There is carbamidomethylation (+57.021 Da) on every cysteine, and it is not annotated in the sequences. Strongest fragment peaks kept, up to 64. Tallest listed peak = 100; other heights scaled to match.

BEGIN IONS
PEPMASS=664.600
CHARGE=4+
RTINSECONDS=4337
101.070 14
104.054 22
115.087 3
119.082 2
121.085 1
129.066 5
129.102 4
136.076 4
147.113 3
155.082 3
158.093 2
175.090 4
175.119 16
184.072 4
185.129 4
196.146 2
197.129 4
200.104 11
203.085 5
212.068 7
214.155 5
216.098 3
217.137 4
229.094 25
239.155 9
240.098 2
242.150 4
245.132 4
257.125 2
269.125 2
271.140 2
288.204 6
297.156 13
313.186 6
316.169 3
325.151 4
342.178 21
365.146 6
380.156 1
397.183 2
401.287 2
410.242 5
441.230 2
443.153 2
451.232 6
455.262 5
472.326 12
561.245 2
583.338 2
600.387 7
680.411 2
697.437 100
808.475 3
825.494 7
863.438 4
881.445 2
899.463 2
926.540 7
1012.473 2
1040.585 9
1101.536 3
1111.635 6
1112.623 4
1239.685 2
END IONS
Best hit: NNILQQSTMAMLAQANTQPQAILR 99%
Modifications: none
Calculated mass: 2654.3632 Da
Bond coverage: 16 of 23
Residues the ladder does not order: Q5-T8, M9-A10, M11-A13
Matched peaks:
104.05: M immonium
158.09: y1-NH3
175.09: MA-CO internal
175.12: y1
185.13: LA internal
200.10: AQ internal
203.09: MA internal
212.07: b2-NH3
214.16: LQ-CO internal
216.10: QS internal
217.14: ML-CO internal
229.09: b2
242.15: LQ internal
245.13: ML internal
257.13: QQ internal
271.14: AQA internal
288.20: y2
297.16: PQA internal
313.19: LAQ internal
316.17: AML internal
325.15: b3-NH3
342.18: b3
401.29: y3
410.24: PQAI internal
455.26: b4
472.33: y4
600.39: y5
680.41: y6-NH3
697.44: y6
808.48: y7-NH3
825.49: y7
881.45: b8-H2O
899.46: b8
926.54: y8
1040.59: y9
1101.54: b10
1111.64: y10
1239.69: y11

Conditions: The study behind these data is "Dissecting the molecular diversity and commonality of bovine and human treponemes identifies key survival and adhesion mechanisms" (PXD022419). Digested with trypsin. Run on Q Exactive.